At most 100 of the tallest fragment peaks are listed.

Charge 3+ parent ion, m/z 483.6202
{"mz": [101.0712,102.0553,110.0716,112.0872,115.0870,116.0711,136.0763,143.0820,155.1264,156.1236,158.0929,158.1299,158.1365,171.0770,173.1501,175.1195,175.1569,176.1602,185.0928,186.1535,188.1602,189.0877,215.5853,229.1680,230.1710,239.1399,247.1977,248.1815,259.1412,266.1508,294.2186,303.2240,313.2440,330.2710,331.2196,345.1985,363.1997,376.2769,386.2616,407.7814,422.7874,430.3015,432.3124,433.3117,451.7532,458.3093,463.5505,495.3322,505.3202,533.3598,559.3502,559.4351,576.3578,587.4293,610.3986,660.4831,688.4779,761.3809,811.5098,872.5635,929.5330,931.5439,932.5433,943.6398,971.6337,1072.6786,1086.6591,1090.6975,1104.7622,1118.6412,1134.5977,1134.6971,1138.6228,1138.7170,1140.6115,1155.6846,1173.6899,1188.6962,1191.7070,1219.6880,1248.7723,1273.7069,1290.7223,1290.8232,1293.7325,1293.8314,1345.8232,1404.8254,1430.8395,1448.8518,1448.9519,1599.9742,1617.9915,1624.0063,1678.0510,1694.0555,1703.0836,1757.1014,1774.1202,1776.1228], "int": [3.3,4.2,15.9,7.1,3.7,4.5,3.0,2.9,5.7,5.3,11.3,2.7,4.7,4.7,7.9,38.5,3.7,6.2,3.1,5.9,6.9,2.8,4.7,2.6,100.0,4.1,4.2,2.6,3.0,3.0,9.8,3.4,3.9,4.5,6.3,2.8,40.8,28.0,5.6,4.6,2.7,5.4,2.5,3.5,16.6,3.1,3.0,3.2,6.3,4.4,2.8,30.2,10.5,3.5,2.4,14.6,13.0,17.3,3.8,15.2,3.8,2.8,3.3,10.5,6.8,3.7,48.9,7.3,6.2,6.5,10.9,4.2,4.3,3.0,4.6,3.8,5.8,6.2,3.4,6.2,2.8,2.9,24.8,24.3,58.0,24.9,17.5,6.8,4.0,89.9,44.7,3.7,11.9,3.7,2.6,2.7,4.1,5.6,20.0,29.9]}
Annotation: imm(R-NH3) = 112.0872, y1-NH3 = 158.0929, y1 = 175.1195, whole tag = 230.1710, y2-NH3 = 259.1412, a1 = 303.2240, b1 = 331.2196, y3 = 363.1997, a2 = 660.4831, b2 = 688.4779, y7 = 761.3809, b4 = 872.5635, a5 = 943.6398, b5 = 971.6337, b6 = 1086.6591, y8 = 1118.6412, b7-H2O = 1155.6846, b7 = 1173.6899, parent = 1448.8518
Rank 1: [TMT6plex]-TK[TMT6plex]PSVDSTR, probability 0.99
Precursor error: -0.9 ppm; Protein: Arf-GAP with GTPase, ANK repeat and PH domain-containing protein 1 (AGAP1, Q9UPQ3); Position in protein: 697-705; Protein's organism: Homo sapiens; Measured neutral mass: 1447.839 Da; Residues whose order the peaks leave open: P3-S4

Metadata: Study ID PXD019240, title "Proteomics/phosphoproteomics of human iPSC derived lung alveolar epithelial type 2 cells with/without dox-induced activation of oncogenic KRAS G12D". The material is from Homo sapiens. Experimental condition: strain: iPSC line with NKX2-1 GFP and SFTPC tdTomato reporters; material: iPSC-derived alveolar epithelial type 2 cells; genotype: doxycycline-inducible KRAS G12D in AAVS1; extract: whole proteome; tmt mix: doxycycline vs vehicle. The proteins were cleaved with trypsin. Data were collected on Q Exactive HF-X. These are deconvoluted peaks, so an ion of higher charge, the precursor included, can appear at its 1+ m/z.